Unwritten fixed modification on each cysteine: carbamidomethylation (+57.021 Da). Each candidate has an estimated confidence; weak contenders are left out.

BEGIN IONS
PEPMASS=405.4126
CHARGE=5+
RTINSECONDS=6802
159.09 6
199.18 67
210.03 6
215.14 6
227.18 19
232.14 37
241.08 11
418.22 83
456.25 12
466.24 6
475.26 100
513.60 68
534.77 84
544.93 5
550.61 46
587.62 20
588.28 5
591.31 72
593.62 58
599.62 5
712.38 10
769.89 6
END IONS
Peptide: LIEEDGGKIHRLEDWGR
Estimated confidence: secure
Modifications: none
Elemental formula: C88H139N27O28
Monoisotopic mass: 2022.0283 Da
Error: -0.8 ppm
Intensity explained: 79%
Protein: Small ribosomal subunit protein bS6 (rpsF, Q88DE8)
Residues: 28-44
Taxon: Pseudomonas putida
Ions assigned: 159.09 -> Imm-W | 199.18 -> a2+ | 227.18 -> b2+ | 232.14 -> y2+ | 418.22 -> y3+ | 456.25 -> y11+++ | 466.24 -> y7++ | 475.26 -> y12+++ | 513.60 -> y13+++ | 534.77 -> y8++ | 591.31 -> y9++ | 599.62 -> y15+++ | 712.38 -> y12++ | 769.89 -> y13++

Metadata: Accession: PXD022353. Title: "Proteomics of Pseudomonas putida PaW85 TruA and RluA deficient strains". Sample organism: Pseudomonas putida KT2440. Sample conditions: strain: PaW85 (KT2440 isogenic); material: whole cells; genotype: truA deletion; medium: M9 glucose + casamino acids; time: mid-log phase. Protease for the digest: trypsin. Source instrument: LTQ Orbitrap XL.